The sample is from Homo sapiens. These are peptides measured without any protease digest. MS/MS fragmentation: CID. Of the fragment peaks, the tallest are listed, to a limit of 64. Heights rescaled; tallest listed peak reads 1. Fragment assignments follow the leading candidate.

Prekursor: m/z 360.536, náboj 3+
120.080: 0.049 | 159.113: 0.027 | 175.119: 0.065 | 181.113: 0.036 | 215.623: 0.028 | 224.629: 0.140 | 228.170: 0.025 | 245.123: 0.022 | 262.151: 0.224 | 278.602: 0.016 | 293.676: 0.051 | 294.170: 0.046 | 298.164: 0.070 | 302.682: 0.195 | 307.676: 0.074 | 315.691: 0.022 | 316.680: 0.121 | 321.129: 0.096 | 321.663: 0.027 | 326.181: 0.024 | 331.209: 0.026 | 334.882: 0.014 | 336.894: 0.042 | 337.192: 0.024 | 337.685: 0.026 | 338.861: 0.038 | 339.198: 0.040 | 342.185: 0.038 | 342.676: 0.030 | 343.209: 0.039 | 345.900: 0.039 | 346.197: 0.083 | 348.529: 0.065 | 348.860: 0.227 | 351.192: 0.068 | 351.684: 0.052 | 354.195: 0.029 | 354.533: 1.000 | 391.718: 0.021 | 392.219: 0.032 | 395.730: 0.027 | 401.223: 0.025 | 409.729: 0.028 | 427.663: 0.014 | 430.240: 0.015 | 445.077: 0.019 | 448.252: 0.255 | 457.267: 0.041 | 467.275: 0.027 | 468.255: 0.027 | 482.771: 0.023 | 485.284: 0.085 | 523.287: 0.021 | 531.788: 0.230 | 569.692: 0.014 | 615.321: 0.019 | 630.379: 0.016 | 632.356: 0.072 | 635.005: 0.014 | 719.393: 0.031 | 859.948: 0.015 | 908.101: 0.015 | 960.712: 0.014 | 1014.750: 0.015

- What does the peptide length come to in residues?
  The peptide has 9 residues.

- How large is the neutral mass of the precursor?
  First m/z − 1.00728, then × 3: 1078.586 Da.

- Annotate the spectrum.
  parent-H2O^3	354.533
y4	448.252
y2	262.151
y4^2	224.629
b5^2	316.680
b4	485.284
b5-H2O^2	307.676
b5	632.356
y5^2	298.164
b6-H2O^2	351.192
y1	175.119
b6-NH3^2	351.684
imm F	120.080
y3-H2O	343.209
y3^2	181.113
y4-H2O^2	215.623
b7^2	409.729
b4-NH3	468.255
b4-H2O	467.275
y2-NH3	245.123
b5-NH3	615.321
y4-H2O	430.240

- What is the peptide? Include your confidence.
  QRLSFSVSR [very high, 99%]

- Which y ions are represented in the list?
  y1, y2, y3, y4 and y5.